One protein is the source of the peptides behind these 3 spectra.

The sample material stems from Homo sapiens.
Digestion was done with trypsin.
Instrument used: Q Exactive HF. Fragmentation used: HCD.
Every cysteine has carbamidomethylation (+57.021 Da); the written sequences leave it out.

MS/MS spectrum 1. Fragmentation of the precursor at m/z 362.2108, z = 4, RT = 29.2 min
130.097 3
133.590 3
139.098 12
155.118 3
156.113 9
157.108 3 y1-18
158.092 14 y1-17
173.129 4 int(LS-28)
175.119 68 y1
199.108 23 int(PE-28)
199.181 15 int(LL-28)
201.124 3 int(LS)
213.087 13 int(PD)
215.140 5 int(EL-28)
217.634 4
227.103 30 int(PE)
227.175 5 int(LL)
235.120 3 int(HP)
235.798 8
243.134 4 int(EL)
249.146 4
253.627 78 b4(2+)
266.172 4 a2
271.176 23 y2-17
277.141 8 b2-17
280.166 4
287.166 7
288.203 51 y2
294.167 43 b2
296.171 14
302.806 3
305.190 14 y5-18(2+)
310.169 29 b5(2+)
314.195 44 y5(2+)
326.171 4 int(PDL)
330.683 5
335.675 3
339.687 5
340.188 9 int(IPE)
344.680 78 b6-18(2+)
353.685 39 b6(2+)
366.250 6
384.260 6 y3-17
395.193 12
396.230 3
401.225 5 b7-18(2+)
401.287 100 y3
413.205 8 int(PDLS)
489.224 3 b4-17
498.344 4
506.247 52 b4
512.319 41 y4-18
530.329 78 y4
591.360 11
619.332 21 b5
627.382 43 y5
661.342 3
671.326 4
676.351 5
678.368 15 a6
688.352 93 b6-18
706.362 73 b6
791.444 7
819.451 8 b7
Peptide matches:
* RHPDLSIPELLR, almost certain, 99%

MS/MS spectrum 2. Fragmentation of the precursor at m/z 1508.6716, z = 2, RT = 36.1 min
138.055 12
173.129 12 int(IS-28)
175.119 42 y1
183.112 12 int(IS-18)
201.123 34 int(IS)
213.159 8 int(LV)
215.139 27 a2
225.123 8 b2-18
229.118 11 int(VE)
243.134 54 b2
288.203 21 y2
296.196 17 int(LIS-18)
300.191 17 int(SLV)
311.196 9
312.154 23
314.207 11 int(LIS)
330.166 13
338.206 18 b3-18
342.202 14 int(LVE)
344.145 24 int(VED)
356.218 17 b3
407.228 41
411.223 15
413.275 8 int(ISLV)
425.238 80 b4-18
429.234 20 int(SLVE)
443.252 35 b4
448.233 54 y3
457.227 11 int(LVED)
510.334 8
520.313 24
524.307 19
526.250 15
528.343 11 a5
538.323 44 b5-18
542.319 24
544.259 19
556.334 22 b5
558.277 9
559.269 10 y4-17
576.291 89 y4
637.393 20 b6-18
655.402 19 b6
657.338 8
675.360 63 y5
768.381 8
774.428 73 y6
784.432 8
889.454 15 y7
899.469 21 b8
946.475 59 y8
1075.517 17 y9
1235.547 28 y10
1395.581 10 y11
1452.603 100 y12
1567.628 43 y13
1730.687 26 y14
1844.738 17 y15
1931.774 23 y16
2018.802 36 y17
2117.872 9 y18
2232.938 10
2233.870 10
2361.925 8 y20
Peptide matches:
* ELISLVEDVSSNYDGCCEGDVVQCIR, almost certain, 99%

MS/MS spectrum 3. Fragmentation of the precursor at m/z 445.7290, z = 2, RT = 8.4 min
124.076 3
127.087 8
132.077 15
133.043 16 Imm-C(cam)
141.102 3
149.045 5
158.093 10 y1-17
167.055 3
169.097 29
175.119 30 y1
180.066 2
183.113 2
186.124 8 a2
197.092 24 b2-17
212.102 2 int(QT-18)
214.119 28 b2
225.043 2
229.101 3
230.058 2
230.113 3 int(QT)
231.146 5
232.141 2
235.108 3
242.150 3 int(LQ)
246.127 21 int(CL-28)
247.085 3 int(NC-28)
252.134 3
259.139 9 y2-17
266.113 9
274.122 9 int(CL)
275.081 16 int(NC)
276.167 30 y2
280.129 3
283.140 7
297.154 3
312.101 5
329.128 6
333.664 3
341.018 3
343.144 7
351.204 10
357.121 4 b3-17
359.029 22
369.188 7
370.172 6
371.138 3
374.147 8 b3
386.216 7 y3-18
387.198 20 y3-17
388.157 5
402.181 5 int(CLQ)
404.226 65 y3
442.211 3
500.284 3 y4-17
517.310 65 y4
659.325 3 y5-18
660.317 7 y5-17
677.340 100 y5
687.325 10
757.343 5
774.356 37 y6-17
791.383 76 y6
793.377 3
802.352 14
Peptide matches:
* VNCLQTR, almost certain, 99%

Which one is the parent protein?
Afamin (AFM, P43652).

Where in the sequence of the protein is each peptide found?
VNCLQTR (199-205), ELISLVEDVSSNYDGCCEGDVVQCIR (254-279), RHPDLSIPELLR (361-372).

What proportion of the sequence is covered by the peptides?
8% (45 of 599 residues).